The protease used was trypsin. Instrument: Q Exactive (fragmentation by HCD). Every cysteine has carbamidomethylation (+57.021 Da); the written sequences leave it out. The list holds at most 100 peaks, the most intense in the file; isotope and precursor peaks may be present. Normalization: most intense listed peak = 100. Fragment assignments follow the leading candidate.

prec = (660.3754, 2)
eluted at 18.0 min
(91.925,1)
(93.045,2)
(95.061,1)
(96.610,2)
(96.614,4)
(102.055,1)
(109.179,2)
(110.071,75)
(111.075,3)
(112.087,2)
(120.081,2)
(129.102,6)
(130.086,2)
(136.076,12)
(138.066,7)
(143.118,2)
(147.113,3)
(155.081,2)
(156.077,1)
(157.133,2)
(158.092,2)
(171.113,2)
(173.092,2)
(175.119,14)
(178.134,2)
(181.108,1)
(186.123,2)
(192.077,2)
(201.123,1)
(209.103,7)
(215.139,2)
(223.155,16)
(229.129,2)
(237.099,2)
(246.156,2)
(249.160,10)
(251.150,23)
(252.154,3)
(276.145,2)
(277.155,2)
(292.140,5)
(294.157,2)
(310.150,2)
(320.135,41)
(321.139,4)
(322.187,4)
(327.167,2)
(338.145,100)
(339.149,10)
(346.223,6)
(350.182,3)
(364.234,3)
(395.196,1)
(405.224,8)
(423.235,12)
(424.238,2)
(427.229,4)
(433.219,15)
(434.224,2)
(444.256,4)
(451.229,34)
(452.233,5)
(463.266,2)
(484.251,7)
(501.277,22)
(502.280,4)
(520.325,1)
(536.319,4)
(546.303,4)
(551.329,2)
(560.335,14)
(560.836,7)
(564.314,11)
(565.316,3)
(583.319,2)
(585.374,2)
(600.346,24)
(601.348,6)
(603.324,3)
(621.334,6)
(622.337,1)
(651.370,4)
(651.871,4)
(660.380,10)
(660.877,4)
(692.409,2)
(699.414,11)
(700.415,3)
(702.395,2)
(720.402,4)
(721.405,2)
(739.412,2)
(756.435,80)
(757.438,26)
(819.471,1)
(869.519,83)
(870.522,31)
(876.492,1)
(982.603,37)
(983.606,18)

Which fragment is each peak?
y1 +R = 175.119, y2 +A = 246.156, y4 +PT = 444.256, y5 +G = 501.277, y6 +V = 600.346, y7 +V = 699.414, y8 +G = 756.435, y9 +L = 869.519, y10 +L = 982.603, y11++ +H = 560.335, b3 +EAH = 338.145, b4 +L = 451.229, b5 +L = 564.314, b6 +G = 621.334, b7 +V = 720.402, b8 +V = 819.471, b9 +G = 876.492, y1-NH3 = 158.092, y2-NH3 = 229.129, y4-NH3 = 427.229, y5-NH3 = 484.251, y6-NH3 = 583.319, y8-NH3 = 739.412, y11-H2O++ = 551.329, b3-H2O = 320.135, b4-H2O = 433.219, b5-H2O = 546.303, b6-H2O = 603.324, b7-H2O = 702.395, a1 = 102.055, a2 = 173.092, a3 = 310.150, a4 = 423.235, a5 = 536.319, a7 = 692.409, parent-H2O++ = 651.370, int. LG-CO = 143.118, int. GP = 155.081, int. LG = 171.113, int. AH-CO = 181.108, int. AH = 209.103, int. HL-CO = 223.155, int. HL = 251.150, int. AHL = 322.187, int. GPTA = 327.167, int. HLL = 364.234, imm(H) = 110.071, imm(R-NH3) = 112.087, imm(H) 13C = 111.075, int. HL 13C = 252.154, b3-H2O 13C = 321.139, b3 13C = 339.149, a4 13C = 424.238, b4-H2O 13C = 434.224, b4 13C = 452.233, y5 13C = 502.280, y11++ 13C = 560.836, b5 13C = 565.316, y6 13C = 601.348, b6 13C = 622.337, parent-H2O++ 13C = 651.871, y7 13C = 700.415, b7 13C = 721.405, y8 13C = 757.438, y9 13C = 870.522, y10 13C = 983.606

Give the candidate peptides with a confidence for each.
EAHLLGVVGPTAR
Est. probability: 99%

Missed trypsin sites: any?
No missed sites.

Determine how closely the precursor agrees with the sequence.
m/z calculated: 660.3751. Resulting error: +0.4 ppm.

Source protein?
EchE (COPRO5265_0933, B5Y915, Coprothermobacter proteolyticus), residues 205 to 217.